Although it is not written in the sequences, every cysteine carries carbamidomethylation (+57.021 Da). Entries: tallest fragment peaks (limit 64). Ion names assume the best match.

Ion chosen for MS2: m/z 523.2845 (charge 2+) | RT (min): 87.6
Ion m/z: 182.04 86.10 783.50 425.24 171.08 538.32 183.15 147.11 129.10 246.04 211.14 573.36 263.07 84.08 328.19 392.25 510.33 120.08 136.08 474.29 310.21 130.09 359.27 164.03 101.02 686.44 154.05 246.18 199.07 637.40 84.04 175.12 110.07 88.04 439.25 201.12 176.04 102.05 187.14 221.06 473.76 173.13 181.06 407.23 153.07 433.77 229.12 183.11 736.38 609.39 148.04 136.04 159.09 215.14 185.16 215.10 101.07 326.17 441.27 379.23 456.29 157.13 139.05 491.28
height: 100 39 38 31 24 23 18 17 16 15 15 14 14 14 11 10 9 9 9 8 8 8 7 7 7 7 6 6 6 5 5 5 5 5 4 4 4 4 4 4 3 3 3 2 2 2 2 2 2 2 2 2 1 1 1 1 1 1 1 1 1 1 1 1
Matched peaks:
m/z 147.11: y(1) +K
m/z 246.18: y(2) +V
m/z 359.27: y(3) +L
m/z 474.29: y(4) +D
m/z 573.36: y(5) +V
m/z 686.44: y(6) +I
m/z 783.50: y(7) +P
m/z 392.25: y(7)(2+)
m/z 263.07: b(2) +DM(+15.99)
m/z 129.10: y(1)-H2O
m/z 130.09: y(1)-NH3
m/z 456.29: y(4)-H2O
m/z 199.07: b(2)-CH4SO
m/z 736.38: b(7)-CH4SO
m/z 88.04: a(1)
m/z 491.28: precursor-CH4SO(2+)
m/z 310.21: internal-PIV
m/z 328.19: internal-IVD
m/z 425.24: internal-PIVD
m/z 538.32: internal-PIVDL
m/z 84.08: immonium K-NH3
m/z 86.10: immonium L/I
Interpretation: DM(+15.99)PIVDLVK
Probability: 99%
Also possible: none
PTMs: oxidation on M2
Molecular formula: C46H80N10O15S
Calculated monoisotopic mass: 1044.5525 Da
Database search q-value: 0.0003
Residues the ladder does not order: D1-M2

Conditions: The sample was obtained from Mytilus edulis. The sample: material: digestive gland mitochondria; extract: phosphoprotein enrichment; treatment: hypoxia-reoxygenation (10 min anoxia, 15 min reoxygenation). Proteins were digested with trypsin. Measured on Q Exactive.